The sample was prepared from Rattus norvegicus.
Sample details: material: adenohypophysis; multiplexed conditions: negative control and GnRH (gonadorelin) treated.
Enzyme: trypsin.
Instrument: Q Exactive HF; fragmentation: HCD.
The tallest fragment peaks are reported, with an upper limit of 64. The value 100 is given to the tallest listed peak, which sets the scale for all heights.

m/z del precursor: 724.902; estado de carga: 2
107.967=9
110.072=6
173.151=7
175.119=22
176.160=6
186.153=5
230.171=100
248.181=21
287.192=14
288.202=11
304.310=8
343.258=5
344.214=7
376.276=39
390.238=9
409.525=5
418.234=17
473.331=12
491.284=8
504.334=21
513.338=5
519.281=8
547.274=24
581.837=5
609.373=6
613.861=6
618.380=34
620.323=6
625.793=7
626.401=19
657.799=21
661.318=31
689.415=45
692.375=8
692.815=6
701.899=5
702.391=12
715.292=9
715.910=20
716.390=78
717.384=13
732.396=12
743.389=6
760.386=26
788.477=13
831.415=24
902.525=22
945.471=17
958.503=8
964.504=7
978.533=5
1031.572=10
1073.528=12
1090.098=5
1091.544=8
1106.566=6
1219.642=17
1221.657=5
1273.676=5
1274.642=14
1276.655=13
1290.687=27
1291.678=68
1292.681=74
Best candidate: [TMT6plex]-NFPQDNQK[TMT6plex]
Confidence: confident, 99%
Theoretical neutral mass: 1447.7825 Da | Cleavages seen: 6 of 7 | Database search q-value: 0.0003 | Precursor neutral mass: 1447.789 Da | Stretches of unproven order: P3-Q4
Annotation: 376.276 = y1, 504.334 = y2, 618.380 = y3, 958.503 = y6, 344.214 = b1, 491.284 = b2, 716.390 = b4, 831.415 = b5, 945.471 = b6, 1073.528 = b7, 230.171 = cleaved tag